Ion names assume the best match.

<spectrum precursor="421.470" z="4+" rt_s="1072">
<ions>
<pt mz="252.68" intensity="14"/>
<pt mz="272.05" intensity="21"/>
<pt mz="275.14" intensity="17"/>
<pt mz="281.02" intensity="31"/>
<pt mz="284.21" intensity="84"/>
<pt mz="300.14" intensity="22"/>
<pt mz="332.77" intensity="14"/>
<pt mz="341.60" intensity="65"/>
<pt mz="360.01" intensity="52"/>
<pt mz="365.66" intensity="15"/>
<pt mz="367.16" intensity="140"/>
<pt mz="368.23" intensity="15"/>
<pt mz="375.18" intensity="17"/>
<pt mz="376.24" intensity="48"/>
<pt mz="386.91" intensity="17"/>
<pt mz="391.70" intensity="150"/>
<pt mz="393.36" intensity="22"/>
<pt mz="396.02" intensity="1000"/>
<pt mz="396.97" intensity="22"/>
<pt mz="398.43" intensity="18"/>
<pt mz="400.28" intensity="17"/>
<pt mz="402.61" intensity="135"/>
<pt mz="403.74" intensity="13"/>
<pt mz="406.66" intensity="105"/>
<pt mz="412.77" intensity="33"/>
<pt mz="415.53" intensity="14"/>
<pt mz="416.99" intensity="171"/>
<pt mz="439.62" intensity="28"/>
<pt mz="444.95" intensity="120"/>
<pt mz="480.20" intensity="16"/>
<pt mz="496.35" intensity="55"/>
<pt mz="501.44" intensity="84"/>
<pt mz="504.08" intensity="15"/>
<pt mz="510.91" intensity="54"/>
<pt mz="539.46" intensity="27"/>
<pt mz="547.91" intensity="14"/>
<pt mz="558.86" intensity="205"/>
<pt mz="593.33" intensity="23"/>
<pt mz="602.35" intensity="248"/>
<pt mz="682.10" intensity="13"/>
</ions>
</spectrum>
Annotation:
272.05  y2 +PR
300.14  y5(2+) +NGR
444.95  y7(2+) +C[+57.0215]E
501.44  y8(2+) +I
558.86  y9(2+) +D
602.35  y10(2+) +S
367.16  b1 +[+229.1629]-H
284.21  b3(2+) +IS
593.33  y10-H2O(2+)
396.02  y10-H2O(3+)
539.46  a3
416.99  parent-H2O(4+)
368.23  b1+i
Top hit: [+229.1629]-HISDIC[+57.0215]ENGRPR
Chance of being right: 0.99
Formula: C66[13C]4H116N23[15N]O22S
Share of listed intensity explained: 68%
Bonds covered: 7 of 11
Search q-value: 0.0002
Protein's organism: Mus musculus

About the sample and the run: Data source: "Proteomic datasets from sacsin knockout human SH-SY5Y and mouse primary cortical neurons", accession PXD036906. This sample is of Mus musculus origin. Protease for the digest: trypsin. Ions fragmented via CID. The fragment scans are low resolution (about ±0.5 m/z).